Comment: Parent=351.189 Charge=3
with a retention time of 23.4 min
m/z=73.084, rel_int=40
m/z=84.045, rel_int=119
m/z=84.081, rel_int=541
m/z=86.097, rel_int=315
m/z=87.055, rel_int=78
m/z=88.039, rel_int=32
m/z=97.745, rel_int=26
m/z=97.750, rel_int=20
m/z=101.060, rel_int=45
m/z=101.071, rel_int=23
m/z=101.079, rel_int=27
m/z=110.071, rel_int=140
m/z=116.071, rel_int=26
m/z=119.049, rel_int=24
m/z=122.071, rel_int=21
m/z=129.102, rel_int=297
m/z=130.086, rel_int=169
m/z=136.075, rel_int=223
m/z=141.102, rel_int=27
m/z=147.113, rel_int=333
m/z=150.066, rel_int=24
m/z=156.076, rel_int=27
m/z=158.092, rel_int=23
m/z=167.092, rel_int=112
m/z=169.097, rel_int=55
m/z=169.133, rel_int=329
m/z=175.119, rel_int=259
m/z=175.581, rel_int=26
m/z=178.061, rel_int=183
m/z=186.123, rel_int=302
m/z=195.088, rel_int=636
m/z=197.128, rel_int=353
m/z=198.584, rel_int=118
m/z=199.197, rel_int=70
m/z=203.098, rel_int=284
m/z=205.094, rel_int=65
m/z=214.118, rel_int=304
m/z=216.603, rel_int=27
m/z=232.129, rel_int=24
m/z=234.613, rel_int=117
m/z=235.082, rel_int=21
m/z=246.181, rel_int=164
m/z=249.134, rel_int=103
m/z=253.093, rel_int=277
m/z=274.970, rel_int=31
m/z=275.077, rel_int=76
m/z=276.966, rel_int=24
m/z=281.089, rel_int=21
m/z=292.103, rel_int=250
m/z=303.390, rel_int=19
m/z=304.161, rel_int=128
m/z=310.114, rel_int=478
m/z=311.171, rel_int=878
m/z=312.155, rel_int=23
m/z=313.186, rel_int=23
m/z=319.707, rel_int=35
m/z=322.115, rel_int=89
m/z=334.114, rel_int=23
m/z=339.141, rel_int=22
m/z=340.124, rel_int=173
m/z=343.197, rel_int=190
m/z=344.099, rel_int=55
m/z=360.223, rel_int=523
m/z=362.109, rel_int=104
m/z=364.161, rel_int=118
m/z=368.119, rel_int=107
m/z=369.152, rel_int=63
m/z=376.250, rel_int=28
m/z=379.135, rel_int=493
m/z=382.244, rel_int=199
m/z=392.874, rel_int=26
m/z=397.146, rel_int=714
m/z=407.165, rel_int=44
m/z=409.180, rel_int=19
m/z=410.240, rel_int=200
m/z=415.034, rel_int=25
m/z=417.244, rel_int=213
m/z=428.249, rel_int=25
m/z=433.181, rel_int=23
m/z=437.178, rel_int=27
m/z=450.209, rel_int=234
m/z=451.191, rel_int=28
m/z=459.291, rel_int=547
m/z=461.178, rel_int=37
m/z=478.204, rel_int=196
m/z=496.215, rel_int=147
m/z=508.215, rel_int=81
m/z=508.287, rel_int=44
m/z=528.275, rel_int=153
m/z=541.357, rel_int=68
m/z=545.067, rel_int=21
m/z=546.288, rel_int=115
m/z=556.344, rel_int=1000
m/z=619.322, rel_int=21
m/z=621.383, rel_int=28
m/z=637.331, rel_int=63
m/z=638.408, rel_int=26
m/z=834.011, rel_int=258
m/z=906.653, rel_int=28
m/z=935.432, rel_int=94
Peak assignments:
y1 147.113
y2 246.181
y3 360.223
y4 459.291
y5 556.344
b2 195.088
b3 310.114
b4 397.146
b5 496.215
y1-H2O 129.102
y1-NH3 130.086
y3-NH3 343.197
b3-H2O 292.103
b4-H2O 379.135
b5-H2O 478.204
a2 167.092
a4 369.152
int. VP-CO 169.133
int. VN-CO 186.123
int. VP 197.128
int. VN 214.118
int. PVN 311.171
int. VNV 313.186
int. VPVN 410.240
imm. K-NH3 84.081
imm. N 87.055
imm. D 88.039
imm. H 110.071
First choice: GHDSVPVNVK (99%)
Mods: none; Formula: C45H74N14O15; Calculated monoisotopic mass: 1050.5458 Da; Cleavages seen: 8 of 9
Likely co-fragmented peptide: DHSPAELER, 3+, precursor 351.84. Ions: y1 175.119, b2 253.093, y2 304.161, b3 340.124, y3 417.244, b4 437.178, b5 508.215, y4 546.288

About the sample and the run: Sampled organism(s): Schistosoma mansoni. Experimental condition: material: esophageal fragment of adult worm; time: adult, 45 days after mouse infection. Protease used: trypsin. Spectra were acquired on Q Exactive HF.